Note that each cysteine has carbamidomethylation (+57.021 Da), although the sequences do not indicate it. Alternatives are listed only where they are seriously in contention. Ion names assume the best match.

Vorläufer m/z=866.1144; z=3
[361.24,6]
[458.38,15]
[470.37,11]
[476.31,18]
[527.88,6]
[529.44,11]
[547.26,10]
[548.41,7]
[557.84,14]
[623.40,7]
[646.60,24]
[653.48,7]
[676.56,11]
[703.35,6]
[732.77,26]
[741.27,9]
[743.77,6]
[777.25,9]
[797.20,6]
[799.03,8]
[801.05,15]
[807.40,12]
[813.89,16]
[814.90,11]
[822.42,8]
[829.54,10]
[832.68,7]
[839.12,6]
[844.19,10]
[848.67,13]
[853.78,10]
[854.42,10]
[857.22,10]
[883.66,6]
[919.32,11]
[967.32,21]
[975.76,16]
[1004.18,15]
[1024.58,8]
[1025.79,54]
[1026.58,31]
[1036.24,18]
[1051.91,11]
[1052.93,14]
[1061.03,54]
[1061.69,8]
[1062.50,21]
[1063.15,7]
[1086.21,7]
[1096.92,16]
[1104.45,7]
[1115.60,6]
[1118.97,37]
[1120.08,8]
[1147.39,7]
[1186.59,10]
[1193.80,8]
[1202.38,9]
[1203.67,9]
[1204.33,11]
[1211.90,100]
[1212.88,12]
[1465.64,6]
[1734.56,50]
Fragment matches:
| m/z | ion |
|---|---|
| 361.24 | y3 +GER |
| 476.31 | y4 +D |
| 547.26 | y5 +A |
| 646.60 | y6 +V |
| 623.40 | y11++ |
| 1063.15 | y19++ |
| 676.56 | b13++ |
| 797.20 | b15++ +LQ |
| 919.32 | b17++ +ED |
| 1025.79 | b19++ +NV |
| 1061.03 | b20++ +A |
| 1118.97 | b21++ +D |
| 1211.90 | b23++ +GE |
| 458.38 | y4-H2O |
| 529.44 | y5-H2O |
| 1115.60 | y10-NH3 |
| 967.32 | b18-H2O++ |
Likeliest peptide: DGLSVPLKLVDN[+0.9840]VLQEDNVADGER 70%; else DGLSVPLKLVDNVLQ[+0.9840]EDNVADGER 10%

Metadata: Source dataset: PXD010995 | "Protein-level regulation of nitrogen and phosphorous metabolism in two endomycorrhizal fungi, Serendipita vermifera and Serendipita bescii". The sample was sourced from Serendipita vermifera MAFF 305830. Protease for the digest: trypsin. Expect fragment mass errors of up to 0.5 m/z.